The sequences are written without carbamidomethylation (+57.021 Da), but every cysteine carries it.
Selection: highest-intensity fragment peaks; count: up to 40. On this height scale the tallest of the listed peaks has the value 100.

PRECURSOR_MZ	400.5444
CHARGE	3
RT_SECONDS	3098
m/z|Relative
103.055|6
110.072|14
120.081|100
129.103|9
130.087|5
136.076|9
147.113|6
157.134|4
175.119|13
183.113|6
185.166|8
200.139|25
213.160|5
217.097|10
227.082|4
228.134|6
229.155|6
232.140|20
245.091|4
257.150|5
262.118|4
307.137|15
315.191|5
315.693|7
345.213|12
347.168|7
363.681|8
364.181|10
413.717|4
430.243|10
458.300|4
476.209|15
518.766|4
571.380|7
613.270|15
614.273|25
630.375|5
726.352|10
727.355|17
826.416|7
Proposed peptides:
1) FNIVLHEDGR	99%
PTMs: none | Monoisotopic mass: 1198.6095 Da | Matched intensity: 59% | Cleavages seen: 7 of 9 | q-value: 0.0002 | Neutral mass: 1198.611 Da
Explained peaks: 175.119 y1, 232.140 y2, 347.168 y3, 476.209 y4, 613.270 y5, 307.137 y5 2+, 726.352 y6, 363.681 y6 2+, 262.118 b2, 245.091 b2-NH3, 185.166 int(IV-CO), 200.139 int(NI-CO), 213.160 int(IV), 228.134 int(NI), 110.072 imm(H), 120.081 imm(F)

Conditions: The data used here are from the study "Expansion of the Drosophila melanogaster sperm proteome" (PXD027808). This one is from Drosophila melanogaster. The sample: strain: w1118; material: sperm from seminal vesicles; time: 7 days old; medium: cornmeal medium. Proteolysis: trypsin. MS instrument: Q Exactive.